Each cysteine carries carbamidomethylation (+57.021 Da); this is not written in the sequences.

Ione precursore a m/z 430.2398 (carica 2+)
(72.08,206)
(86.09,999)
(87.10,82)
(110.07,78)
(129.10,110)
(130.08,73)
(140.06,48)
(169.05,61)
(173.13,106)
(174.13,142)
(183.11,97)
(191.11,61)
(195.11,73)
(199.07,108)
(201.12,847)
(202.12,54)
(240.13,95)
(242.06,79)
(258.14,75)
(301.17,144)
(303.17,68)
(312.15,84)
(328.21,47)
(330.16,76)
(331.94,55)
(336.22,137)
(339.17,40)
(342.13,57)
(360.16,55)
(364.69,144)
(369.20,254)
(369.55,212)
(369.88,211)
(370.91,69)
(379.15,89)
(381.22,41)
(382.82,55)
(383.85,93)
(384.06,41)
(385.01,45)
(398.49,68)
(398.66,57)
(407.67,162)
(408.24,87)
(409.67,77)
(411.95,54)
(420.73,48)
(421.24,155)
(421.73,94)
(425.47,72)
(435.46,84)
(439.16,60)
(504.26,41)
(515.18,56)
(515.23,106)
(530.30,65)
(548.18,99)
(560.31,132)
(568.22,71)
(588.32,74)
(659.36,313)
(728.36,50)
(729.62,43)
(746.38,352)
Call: ISEGGLQR (80%); none of these (20%)
Matched peaks:
| m/z | ion |
|---|---|
| 303.17 | y(2) |
| 530.30 | y(5) |
| 659.36 | y(6) |
| 746.38 | y(7) |
| 201.12 | b(2) |
| 330.16 | b(3) |
| 728.36 | y(7)-H2O |
| 364.69 | y(7)-H2O 2+ |
| 183.11 | b(2)-H2O |
| 312.15 | b(3)-H2O |
| 173.13 | a(2) |
| 421.73 | p-NH3 2+ |
| 86.09 | imm. L/I |
| 87.10 | imm. L/I 13C |

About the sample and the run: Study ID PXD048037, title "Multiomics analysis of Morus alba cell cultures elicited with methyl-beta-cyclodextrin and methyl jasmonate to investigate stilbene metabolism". Organism: Morus alba. Experimental condition: material: suspension culture cells; extract: total protein, phenol extraction, tryptic digest. Digest: trypsin. The mass spectrometer used was 6550 iFunnel Q-TOF LC/MS, with CID as the fragmentation method.